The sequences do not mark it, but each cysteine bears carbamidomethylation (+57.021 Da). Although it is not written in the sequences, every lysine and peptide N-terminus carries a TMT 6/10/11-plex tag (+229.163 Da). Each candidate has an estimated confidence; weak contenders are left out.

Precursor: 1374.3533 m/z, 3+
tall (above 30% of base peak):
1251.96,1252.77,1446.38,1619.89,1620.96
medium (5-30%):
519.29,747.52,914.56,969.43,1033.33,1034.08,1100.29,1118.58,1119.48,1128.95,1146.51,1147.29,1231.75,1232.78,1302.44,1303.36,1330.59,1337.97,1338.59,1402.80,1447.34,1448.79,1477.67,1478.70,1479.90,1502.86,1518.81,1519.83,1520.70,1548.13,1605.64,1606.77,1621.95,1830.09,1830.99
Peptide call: VDDEILGFISEATPLGGIQAASTESCNQQLDLALCR
Confidence: probable
Modifications: only the fixed ones
Formula: C172[13C]4H287N46[15N]O62S2
Precursor error: +2.1 ppm
Cleavages seen: 14 of 35
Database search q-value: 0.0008
Residues whose order the peaks leave open: V1-L6, G7-F8, S10-E11, P14-L15, G16-I18, Q19-A20, A21-T23, S25-C26, N27-L30, D31-L32, A33-R36
Explained peaks:
519.29	y4
747.52	y6
914.56	b6
1033.33	y18++
1118.58	b8
1119.48	b8 isotope
1128.95	b20++
1146.51	y21++
1231.75	b9
1232.78	b9 isotope
1251.96	y23++
1302.44	y24++
1337.97	y25++
1446.38	b26++
1477.67	y12
1518.81	b12
1519.83	b12 isotope
1606.77	y13
1619.89	b13
1830.09	b15
1830.99	b15 isotope

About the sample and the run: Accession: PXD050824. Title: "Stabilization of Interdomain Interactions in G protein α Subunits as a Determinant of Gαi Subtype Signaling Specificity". The sample under study is from Homo sapiens. Digestion enzyme: trypsin. Mass spectrometer: Orbitrap Fusion. Fragmentation method: CID. Fragment tolerance: 0.5 m/z.